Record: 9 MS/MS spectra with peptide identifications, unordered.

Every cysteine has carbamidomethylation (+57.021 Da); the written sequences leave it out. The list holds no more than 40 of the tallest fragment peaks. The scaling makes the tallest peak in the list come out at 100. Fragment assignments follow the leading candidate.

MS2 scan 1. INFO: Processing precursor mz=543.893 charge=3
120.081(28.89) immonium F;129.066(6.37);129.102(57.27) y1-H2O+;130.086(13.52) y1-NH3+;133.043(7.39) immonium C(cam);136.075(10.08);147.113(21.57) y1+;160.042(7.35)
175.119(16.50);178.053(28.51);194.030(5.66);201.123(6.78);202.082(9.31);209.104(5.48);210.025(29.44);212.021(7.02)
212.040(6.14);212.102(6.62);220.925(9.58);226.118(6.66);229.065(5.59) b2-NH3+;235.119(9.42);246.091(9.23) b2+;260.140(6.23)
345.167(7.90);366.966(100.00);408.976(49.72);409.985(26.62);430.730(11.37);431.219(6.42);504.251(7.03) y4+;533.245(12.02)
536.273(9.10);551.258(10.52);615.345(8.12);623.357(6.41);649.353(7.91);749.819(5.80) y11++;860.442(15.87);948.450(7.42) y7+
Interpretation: MNCFECQRPMEK (very likely)

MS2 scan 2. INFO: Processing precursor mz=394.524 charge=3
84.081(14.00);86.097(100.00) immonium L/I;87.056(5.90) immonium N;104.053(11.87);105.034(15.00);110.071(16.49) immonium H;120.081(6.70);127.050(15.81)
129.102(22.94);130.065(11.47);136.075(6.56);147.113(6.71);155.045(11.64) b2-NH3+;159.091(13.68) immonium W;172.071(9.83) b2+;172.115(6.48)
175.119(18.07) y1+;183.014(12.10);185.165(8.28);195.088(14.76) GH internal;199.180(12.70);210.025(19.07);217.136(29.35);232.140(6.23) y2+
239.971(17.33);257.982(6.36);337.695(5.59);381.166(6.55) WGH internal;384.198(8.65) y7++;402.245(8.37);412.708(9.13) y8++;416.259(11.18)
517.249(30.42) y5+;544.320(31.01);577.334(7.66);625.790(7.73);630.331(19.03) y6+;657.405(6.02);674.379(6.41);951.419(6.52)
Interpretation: GNWGHIGNNGR (near certain)

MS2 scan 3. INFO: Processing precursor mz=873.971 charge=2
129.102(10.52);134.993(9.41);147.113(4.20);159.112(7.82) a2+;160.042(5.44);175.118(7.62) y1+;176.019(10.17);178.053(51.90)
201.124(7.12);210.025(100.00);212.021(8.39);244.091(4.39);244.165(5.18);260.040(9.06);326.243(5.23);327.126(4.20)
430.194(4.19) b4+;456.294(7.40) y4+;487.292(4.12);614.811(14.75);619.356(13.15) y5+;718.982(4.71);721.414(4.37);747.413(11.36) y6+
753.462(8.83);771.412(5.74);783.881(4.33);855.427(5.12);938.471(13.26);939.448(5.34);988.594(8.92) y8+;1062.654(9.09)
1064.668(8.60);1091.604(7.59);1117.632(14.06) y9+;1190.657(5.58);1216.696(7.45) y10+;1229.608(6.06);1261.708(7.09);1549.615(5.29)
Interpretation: SVNETVELKQYPALR (near certain)

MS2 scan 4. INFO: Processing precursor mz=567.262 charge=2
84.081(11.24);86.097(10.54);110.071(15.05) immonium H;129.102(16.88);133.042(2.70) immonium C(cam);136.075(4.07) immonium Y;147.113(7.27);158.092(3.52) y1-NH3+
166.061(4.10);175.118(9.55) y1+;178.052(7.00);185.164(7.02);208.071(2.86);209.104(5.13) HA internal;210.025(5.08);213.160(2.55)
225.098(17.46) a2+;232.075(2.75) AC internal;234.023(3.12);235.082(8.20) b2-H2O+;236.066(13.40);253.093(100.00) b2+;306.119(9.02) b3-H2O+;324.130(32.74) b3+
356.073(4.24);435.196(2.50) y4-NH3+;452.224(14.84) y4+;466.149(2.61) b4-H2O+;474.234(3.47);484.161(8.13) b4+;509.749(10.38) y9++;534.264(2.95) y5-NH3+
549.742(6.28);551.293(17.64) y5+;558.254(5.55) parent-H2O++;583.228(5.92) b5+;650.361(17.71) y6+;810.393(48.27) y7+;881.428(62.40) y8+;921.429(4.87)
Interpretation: DHACVVGGYR (near certain)

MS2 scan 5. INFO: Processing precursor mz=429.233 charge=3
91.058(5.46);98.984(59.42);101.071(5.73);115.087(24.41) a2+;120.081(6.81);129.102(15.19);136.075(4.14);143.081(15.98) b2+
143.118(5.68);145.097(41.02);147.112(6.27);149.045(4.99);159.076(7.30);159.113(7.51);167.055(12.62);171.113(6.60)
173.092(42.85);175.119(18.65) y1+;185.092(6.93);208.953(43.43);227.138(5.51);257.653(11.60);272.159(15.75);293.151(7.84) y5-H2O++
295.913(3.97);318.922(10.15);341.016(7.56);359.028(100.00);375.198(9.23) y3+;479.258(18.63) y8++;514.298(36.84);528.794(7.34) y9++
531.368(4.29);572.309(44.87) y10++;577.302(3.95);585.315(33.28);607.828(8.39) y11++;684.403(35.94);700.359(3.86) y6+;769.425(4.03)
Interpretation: AASVTRPLDAER (near certain)

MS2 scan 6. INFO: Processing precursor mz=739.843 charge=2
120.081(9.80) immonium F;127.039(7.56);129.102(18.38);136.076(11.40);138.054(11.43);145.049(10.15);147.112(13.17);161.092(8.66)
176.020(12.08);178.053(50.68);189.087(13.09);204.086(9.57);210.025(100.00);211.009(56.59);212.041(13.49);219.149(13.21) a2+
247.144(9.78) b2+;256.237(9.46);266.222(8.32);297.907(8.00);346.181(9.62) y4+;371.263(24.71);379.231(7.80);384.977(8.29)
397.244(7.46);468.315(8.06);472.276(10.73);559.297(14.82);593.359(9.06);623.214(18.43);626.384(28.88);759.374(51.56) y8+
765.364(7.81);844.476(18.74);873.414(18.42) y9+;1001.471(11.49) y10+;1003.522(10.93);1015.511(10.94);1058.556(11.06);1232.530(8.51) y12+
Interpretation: VFACQNPSTQGGGR (very likely)

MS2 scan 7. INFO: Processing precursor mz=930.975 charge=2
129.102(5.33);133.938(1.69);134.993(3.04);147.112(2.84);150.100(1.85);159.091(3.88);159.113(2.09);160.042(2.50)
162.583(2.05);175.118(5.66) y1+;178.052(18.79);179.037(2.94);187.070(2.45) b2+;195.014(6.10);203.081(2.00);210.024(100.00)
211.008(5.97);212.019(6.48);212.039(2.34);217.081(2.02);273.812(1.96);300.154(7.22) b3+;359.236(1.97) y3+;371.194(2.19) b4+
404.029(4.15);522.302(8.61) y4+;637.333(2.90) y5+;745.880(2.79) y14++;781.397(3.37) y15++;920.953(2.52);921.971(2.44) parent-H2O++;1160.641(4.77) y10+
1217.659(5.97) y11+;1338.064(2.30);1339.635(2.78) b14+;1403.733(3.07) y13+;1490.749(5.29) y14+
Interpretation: DAIASGEGPNKALDYAIR (near certain)

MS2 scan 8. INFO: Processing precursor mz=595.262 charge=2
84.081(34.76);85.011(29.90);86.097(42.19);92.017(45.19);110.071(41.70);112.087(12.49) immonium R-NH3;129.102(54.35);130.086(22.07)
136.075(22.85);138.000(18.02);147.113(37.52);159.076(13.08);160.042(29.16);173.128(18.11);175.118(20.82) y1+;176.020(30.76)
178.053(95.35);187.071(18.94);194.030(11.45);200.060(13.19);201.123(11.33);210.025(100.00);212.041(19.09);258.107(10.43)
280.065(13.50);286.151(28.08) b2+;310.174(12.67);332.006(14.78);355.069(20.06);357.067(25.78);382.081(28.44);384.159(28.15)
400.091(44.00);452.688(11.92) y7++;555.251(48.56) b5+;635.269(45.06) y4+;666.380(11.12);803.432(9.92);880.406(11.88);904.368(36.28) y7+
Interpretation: [+42.0106]-SRPGDWNCR (very likely)

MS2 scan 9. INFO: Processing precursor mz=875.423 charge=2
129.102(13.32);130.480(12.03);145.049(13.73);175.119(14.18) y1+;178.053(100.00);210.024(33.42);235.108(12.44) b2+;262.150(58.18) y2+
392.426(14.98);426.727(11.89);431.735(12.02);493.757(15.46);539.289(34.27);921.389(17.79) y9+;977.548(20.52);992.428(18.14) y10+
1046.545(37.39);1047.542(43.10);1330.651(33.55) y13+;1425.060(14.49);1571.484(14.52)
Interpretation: AYGQPIKAGDESGVDSR (very likely)

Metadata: The sample under study is from Arabidopsis thaliana. The proteins underwent trypsin digestion.